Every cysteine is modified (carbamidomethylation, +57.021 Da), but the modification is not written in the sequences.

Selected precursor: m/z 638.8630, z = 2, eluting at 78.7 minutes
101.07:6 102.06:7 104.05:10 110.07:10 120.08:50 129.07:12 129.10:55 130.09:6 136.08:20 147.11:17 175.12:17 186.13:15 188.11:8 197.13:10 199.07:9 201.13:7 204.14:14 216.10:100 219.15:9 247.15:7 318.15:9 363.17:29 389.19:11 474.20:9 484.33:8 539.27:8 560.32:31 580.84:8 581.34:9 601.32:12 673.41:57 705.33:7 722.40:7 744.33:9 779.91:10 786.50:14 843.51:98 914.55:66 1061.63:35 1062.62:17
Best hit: TNFAGILSQGLR
Reliability: 99%
Other possibilities: none
Modified residues: none; Theoretical neutral mass: 1275.6935 Da; Mass error: +14.0 ppm; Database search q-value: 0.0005; Stretches of unproven order: T1-N2, S8-L11
Assigned peaks:
  175.12 y1
  560.32 y5
  673.41 y6
  786.50 y7
  843.51 y8
  914.55 y9
  216.10 b2
  363.17 b3
  199.07 b2-NH3
  188.11 a2
  201.13 internal-LS
  101.07 Q immonium
  120.08 F immonium

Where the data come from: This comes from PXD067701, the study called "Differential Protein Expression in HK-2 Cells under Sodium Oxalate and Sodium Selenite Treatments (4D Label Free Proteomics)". Source species: Homo sapiens. Sample conditions: strain: HK-2; material: cells. Digestion was done with trypsin. Note that the data were acquired on Q Exactive with HCD fragmentation.